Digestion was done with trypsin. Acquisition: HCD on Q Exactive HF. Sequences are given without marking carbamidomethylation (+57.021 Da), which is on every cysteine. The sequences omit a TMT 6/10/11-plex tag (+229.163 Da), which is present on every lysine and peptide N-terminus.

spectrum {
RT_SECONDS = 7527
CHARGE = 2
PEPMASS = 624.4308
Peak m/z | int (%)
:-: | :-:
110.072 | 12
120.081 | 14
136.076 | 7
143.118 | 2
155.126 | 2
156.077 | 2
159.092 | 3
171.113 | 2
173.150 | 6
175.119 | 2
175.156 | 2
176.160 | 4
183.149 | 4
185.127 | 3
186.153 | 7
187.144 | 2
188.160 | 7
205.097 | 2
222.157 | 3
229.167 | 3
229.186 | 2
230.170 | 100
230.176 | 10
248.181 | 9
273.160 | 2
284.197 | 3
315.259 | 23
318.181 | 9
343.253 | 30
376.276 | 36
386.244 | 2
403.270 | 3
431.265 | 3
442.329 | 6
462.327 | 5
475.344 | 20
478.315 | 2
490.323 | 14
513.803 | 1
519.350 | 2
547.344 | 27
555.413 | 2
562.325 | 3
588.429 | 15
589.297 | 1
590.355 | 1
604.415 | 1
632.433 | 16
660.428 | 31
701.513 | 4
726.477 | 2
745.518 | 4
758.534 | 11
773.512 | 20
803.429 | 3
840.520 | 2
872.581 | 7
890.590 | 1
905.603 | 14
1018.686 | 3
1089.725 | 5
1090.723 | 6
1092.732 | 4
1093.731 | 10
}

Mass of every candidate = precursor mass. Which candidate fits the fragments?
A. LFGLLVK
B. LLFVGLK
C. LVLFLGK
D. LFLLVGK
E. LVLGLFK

Selected: A, LFGLLVK.

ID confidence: 99%
Peak annotations: immonium F (120.081), internal-GL-CO (143.118), internal-GL (171.113), internal-FG (205.097), whole tag (230.170), internal-GLL (284.197), a1 (315.259), internal-FGL (318.181), b1 (343.253), y1 (376.276), internal-FGLL (431.265), a2 (462.327), y2 (475.344), b2 (490.323), a3 (519.350), b3 (547.344), y3 (588.429), a4 (632.433), b4 (660.428), y4 (701.513), a5 (745.518), y5 (758.534), b5 (773.512), b6 (872.581), y6 (905.603)